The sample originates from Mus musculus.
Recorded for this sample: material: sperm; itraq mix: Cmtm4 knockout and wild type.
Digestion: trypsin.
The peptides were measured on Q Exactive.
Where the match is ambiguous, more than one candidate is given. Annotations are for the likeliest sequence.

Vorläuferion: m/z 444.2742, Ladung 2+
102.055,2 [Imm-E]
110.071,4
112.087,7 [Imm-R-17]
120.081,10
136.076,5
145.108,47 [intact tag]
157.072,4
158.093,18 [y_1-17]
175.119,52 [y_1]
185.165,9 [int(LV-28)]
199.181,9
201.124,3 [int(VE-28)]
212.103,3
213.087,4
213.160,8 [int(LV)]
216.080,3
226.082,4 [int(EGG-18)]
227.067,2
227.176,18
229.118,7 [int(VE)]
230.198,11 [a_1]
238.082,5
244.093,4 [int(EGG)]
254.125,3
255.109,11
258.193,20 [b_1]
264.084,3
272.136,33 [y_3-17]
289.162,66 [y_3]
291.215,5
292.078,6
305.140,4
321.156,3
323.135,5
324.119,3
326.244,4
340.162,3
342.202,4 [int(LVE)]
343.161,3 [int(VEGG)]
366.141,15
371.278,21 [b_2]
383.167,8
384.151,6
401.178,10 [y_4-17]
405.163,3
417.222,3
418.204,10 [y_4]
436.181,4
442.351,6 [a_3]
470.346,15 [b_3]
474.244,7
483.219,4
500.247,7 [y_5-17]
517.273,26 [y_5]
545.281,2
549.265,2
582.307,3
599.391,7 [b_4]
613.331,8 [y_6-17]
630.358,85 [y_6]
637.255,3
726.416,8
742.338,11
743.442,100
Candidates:
1) [iTRAQ4plex]-LLVEGGR, fairly high, 95%
PTMs: an iTRAQ 4-plex tag on the N-terminus; Calculated monoisotopic mass: 886.5358 Da; Precursor mass error: -2.2 ppm; Explained intensity: 62%; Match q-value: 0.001; Measured neutral mass: 886.534 Da; Cleavage: one end was not made by the enzyme